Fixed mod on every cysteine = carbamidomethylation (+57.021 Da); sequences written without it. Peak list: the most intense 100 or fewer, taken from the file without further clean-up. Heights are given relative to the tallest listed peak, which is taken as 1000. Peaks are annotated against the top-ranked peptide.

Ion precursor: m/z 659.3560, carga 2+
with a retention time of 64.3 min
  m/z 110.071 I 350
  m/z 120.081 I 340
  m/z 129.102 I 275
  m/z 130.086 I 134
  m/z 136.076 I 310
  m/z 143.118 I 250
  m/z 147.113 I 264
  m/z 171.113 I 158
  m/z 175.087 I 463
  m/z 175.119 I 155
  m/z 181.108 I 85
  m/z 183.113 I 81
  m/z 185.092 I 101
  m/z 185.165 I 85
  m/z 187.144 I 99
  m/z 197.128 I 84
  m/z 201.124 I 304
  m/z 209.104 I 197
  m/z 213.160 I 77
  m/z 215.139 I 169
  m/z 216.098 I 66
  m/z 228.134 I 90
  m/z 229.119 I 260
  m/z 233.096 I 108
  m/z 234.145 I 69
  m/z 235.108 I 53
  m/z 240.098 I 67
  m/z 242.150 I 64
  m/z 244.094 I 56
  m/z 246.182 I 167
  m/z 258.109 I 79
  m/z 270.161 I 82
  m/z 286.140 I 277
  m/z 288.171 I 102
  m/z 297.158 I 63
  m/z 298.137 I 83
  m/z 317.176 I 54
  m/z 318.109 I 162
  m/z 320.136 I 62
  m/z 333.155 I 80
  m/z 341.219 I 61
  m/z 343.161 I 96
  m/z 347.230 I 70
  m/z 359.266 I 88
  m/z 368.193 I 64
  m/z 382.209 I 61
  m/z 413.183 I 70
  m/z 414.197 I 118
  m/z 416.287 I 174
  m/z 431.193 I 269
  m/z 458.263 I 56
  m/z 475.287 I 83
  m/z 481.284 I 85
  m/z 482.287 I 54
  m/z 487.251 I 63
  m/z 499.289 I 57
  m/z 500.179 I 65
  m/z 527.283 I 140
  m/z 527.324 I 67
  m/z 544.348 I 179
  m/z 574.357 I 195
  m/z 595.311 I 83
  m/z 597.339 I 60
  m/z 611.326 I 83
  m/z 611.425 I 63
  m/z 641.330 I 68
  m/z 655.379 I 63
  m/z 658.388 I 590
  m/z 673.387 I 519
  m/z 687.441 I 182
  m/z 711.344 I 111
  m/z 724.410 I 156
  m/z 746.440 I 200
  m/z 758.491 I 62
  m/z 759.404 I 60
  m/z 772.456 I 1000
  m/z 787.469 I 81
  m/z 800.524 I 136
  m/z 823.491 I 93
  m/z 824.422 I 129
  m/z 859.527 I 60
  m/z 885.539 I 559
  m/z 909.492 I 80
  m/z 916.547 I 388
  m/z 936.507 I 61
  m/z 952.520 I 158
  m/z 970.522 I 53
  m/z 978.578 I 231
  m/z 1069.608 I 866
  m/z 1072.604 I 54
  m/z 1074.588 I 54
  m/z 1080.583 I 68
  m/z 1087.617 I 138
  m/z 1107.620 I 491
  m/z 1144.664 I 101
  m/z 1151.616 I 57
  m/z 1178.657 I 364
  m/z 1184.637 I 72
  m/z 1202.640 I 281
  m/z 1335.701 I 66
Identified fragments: 129.102 = y1-H2O, 147.113 = y1, 574.357 = y5, 687.441 = y6, 800.524 = y7, 130.086 = y1-NH3, 233.096 = a2, 475.287 = y4, 347.230 = y3, 234.145 = y2, 500.179 = b4-H2O, 458.263 = y4-NH3
Candidates, best first:
1. EMEQLIVQLSK: 90%
Modifications: none; Chemical formula: C57H100N14O19S; Neutral mass: 1316.697 Da; Termini: one end was not made by the enzyme; Order taken from the database: E1-Q4

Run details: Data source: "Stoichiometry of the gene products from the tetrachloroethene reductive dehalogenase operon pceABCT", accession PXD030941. The sample was digested using trypsin. These spectra were measured on Orbitrap Exploris 480.